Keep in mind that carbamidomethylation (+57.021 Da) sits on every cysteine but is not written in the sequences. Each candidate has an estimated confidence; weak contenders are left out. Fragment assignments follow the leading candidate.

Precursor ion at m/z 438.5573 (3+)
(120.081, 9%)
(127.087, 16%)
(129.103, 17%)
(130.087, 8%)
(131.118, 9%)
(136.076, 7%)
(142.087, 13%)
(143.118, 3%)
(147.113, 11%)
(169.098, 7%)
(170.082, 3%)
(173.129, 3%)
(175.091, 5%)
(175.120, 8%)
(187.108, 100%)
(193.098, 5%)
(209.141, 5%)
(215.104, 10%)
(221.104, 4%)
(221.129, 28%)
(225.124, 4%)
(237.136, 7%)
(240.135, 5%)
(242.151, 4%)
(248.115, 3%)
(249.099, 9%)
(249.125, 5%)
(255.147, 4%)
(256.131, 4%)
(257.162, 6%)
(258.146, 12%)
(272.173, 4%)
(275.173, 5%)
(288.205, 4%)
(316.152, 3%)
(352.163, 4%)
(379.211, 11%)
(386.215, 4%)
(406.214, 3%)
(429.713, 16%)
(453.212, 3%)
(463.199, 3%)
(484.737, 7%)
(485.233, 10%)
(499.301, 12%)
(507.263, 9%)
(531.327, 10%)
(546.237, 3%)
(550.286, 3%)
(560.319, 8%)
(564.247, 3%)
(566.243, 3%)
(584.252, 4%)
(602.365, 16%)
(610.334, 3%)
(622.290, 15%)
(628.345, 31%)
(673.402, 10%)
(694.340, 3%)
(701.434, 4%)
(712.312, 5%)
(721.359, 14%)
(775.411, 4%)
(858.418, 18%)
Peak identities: 147.113: y1, 275.173: y2, 406.214: y3, 507.263: y4, 622.290: y5, 721.359: y6, 858.418: y7, 429.713: y7^2, 550.286: y9^2, 215.104: b2, 129.103: y1-H2O, 130.087: y1-NH3, 257.162: y2-H2O, 258.146: y2-NH3, 484.737: y8-H2O^2, 485.233: y8-NH3^2, 187.108: a2, 209.141: internal-HV-CO, 237.136: internal-HV, 242.151: internal-LQ, 316.152: internal-VDT, 352.163: internal-HVD, 379.211: internal-LQH, 453.212: internal-HVDT
Proposed sequence: DVLQHVDTMQK, confident
PTMs: none
Chemical formula: C55H92N16O19S
Precursor error: +4.2 ppm
Intensity explained: 51%
Cleavages seen: 8 of 10
From protein: Monoglyceride lipase (MGLL, A0A6J2C5B6)
Location: 142-152
Species: Zalophus californianus
Likely co-fragmented peptide: TFEINPR, charge 2, m/z 438.73; its peaks: 175.120: y1, 249.125: b2, 272.173: y2, 386.215: y3, 499.301: y4, 628.345: y5, 775.411: y6

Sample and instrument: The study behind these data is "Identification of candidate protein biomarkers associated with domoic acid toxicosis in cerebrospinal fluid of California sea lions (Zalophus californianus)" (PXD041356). Derived from Zalophus californianus. The sample: material: cerebrospinal fluid; setting: stranded animals in rehabilitation, collected post-mortem. The enzyme used for digestion was trypsin. Mass spectrometer used: Orbitrap Fusion Lumos.